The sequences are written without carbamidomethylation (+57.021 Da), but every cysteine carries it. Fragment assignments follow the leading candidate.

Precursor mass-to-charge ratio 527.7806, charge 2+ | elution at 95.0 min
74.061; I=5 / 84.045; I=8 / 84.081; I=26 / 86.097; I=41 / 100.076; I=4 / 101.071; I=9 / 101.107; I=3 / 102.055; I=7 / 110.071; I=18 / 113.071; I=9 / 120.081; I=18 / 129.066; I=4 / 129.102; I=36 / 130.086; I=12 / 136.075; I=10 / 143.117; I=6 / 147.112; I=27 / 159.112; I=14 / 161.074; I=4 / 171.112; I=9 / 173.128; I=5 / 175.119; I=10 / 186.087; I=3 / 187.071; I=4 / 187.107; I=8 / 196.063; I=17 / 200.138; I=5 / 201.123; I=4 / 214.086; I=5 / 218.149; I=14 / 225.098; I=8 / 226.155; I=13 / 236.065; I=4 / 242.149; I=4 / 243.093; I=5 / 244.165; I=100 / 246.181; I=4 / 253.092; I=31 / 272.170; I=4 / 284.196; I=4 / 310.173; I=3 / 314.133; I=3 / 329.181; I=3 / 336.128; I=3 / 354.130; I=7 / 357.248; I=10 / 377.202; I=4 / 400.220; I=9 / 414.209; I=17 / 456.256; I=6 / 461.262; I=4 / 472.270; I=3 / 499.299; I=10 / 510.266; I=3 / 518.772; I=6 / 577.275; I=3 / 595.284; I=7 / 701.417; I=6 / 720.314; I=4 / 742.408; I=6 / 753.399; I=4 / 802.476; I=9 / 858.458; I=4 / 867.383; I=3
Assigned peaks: 74.06: immonium T, 84.05: immonium E-18, 84.08: immonium K-17, 86.10: immonium L/I, 101.07: immonium Q, 101.11: immonium K, 102.06: immonium E, 110.07: immonium H, 129.10: y1-18, 130.09: y1-17, 147.11: y1, 200.14: y2-18, 201.12: y2-17, 218.15: y2, 225.10: a2, 253.09: b2, 329.18: y3-18, 336.13: b3-18, 461.26: y8-18^2+, 518.77: precursor-18^2+, 577.28: b5-18, 595.28: b5, 701.42: y6
Best candidate: DHTLQLEAK (99%)
Calculated monoisotopic mass: 1053.5455 Da; Precursor mass error: +1.1 ppm; Backbone bonds with an ion: 5 of 8; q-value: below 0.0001; From protein: GRIP1-associated protein 1 (gripap1, B0UYE9); Protein positions: 579-587; Organism: Danio rerio; Order not fixed by the main ion series: D1-H2, L4-Q5, L6-E7

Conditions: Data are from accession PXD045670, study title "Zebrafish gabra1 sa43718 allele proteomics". The sample under study is from Danio rerio. Sample conditions: material: whole brain homogenate. Digestion protease: trypsin. The instrument was Q Exactive.